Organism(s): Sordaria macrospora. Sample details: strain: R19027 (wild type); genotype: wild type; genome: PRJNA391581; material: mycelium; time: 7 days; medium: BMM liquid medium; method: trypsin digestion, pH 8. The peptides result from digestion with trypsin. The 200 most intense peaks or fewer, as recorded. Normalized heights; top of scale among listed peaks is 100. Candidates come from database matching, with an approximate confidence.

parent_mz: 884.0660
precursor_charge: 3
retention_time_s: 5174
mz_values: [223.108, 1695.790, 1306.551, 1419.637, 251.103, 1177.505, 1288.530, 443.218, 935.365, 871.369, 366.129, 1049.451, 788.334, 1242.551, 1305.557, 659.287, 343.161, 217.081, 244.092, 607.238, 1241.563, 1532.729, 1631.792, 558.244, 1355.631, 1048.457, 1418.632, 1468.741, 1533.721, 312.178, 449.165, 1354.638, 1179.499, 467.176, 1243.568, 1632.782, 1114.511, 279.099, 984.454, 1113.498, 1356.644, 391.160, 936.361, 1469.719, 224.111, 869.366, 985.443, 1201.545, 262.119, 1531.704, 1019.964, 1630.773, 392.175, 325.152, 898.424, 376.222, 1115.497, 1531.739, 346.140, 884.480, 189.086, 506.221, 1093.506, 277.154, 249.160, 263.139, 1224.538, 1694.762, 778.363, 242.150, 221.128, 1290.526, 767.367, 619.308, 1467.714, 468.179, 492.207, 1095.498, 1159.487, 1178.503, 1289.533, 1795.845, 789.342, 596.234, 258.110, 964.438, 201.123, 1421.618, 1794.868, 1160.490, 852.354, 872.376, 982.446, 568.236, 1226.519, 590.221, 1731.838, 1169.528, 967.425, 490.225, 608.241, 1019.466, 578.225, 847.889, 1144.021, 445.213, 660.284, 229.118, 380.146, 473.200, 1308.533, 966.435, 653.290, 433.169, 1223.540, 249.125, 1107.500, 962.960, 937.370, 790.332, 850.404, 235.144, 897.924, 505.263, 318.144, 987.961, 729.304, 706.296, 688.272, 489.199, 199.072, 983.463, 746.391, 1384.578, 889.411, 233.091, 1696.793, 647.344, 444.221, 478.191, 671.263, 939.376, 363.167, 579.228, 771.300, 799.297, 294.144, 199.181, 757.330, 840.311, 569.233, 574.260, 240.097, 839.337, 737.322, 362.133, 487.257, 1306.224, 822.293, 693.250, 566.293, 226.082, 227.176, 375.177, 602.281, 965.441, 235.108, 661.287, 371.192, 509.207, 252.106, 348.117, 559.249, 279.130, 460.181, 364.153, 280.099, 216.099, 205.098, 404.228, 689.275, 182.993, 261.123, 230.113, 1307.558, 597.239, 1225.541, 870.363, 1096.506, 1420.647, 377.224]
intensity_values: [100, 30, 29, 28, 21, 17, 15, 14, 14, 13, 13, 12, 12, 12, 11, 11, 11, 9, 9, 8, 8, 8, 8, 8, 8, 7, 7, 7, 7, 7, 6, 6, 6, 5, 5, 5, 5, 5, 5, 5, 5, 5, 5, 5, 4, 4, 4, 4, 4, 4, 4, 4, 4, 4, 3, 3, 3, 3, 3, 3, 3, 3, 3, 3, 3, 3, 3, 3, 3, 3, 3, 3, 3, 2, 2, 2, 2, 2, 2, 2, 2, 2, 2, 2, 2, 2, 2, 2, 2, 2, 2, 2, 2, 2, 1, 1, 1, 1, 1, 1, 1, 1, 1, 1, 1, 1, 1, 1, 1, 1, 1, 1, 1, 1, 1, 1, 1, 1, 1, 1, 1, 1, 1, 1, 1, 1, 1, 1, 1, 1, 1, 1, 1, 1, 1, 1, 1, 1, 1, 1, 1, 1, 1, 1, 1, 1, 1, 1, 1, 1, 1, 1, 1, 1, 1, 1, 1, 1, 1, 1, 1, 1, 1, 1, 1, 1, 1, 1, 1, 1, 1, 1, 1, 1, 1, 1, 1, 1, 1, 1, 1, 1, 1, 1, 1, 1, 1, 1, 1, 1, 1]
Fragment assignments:
mz,ion
312.178,y2+
443.218,y3+
558.244,y4+
659.287,y5+
788.334,y6+
935.365,y7+
1048.457,y8+
1177.505,y9+
1305.557,y10+
653.290,y10++
1418.632,y11+
1531.739,y12+
1694.762,y13+
847.889,y13++
251.103,b2+
366.129,b3+
467.176,b4+
771.300,y6-NH3+
871.369,y7-CH4SO+
984.454,y8-CH4SO+
1113.498,y9-CH4SO+
1159.487,y9-H2O+
1241.563,y10-CH4SO+
1288.530,y10-NH3+
1354.638,y11-CH4SO+
233.091,b2-H2O+
348.117,b3-H2O+
449.165,b4-H2O+
596.234,b5-H2O+
840.311,b7-NH3+
939.376,b8-NH3+
223.108,a2+
189.086,internal-DT-CO
199.072,internal-DT-H2O
199.181,internal-LI-CO
201.123,internal-EV-CO
216.099,internal-NE-CO
217.081,internal-DT
221.128,internal-TF-CO
226.082,internal-NE-H2O
227.176,internal-LI
229.118,internal-EV
230.113,internal-QE-CO
235.144,internal-VY-CO
240.097,internal-QE-H2O
242.150,internal-IQ
244.092,internal-NE
249.125,internal-TF
249.160,internal-YL-CO
258.110,internal-QE
262.119,internal-FN
263.139,internal-VY
277.154,internal-YL
279.099,internal-YD
325.152,internal-NEV-H2O
343.161,internal-NEV
346.140,internal-DTF-H2O
362.133,internal-YDT-H2O
363.167,internal-TFN
364.153,internal-DTF
371.192,internal-IQE
376.222,internal-VYL
380.146,internal-YDT
391.160,internal-FNE
478.191,internal-DTFN
492.207,internal-TFNE
505.263,internal-EVYL
506.221,internal-NEVY
224.111,a2+ 13C
252.106,b2+ 13C
280.099,internal-YD 13C
377.224,internal-VYL 13C
444.221,y3+ 13C
468.179,b4+ 13C
559.249,y4+ 13C
597.239,b5-H2O+ 13C
660.284,y5+ 13C
661.287,y5+ 13C2
789.342,y6+ 13C
872.376,y7-CH4SO+ 13C
936.361,y7+ 13C
937.370,y7+ 13C2
1160.490,y9-H2O+ 13C
1178.503,y9+ 13C
1289.533,y10-NH3+ 13C
1290.526,y10-NH3+ 13C2
1355.631,y11-CH4SO+ 13C
1356.644,y11-CH4SO+ 13C2
Proposed peptide: SYDTFNEVYLIQELM(+15.99)ETDMHR (confidence 99%)
Modifications: oxidation on M15
Formula: C115H172N28O40S2
Calculated monoisotopic mass: 2649.1727 Da
Share of listed intensity explained: 60%
Order not shown by the fragments: S1-Y2, F5-V8, H20-R21